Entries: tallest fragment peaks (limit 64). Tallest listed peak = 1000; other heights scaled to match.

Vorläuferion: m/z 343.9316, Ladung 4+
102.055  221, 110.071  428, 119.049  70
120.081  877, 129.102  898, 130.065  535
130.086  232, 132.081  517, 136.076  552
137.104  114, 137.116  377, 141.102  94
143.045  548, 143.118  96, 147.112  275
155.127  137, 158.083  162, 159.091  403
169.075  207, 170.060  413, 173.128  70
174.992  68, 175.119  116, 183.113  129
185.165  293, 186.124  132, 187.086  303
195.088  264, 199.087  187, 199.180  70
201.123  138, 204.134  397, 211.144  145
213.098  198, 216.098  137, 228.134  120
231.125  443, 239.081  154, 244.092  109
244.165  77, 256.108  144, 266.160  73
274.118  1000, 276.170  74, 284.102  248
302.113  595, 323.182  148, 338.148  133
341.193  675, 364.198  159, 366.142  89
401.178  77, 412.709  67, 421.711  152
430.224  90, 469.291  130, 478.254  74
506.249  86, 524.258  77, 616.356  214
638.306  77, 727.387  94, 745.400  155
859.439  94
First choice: DWVLNEFKHGK
Confidence: near certain, 99%
Modifications: none | Chemical formula: C64H93N17O17 | Theoretical neutral mass: 1371.6935 Da | Precursor mass error: +2.7 ppm | Cleavages seen: 9 of 10 | From protein: Probable ATP-dependent RNA helicase DDX5 (DDX5, P17844) | Observed mass: 1371.697 Da | Order not fixed by the main ion series: D1-W2
Marked peaks:
147.11	y1
204.13	y2
341.19	y3
469.29	y4
616.36	y5
745.40	y6
859.44	y7
430.22	y7²⁺
302.11	b2
401.18	b3
129.10	y1-H2O
130.09	y1-NH3
186.12	y2-H2O
323.18	y3-H2O
727.39	y6-H2O
364.20	y6-H2O²⁺
421.71	y7-NH3²⁺
478.25	y8-NH3²⁺
284.10	b2-H2O
274.12	a2
195.09	internal-HG
216.10	internal-NE-CO
228.13	internal-LN
244.09	internal-NE
266.16	internal-KH
276.17	internal-FK
102.06	E immonium
110.07	H immonium
120.08	F immonium
159.09	W immonium

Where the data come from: Biological source: Homo sapiens. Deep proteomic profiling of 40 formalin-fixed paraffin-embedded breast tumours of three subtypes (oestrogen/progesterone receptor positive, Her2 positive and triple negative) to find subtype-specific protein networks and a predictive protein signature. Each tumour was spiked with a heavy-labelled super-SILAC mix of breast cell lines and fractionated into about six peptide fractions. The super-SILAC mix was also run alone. Sample details: material: breast tumour tissue (FFPE) spiked with super-SILAC mix. Digestion protease: trypsin. Fragmentation was carried out by HCD.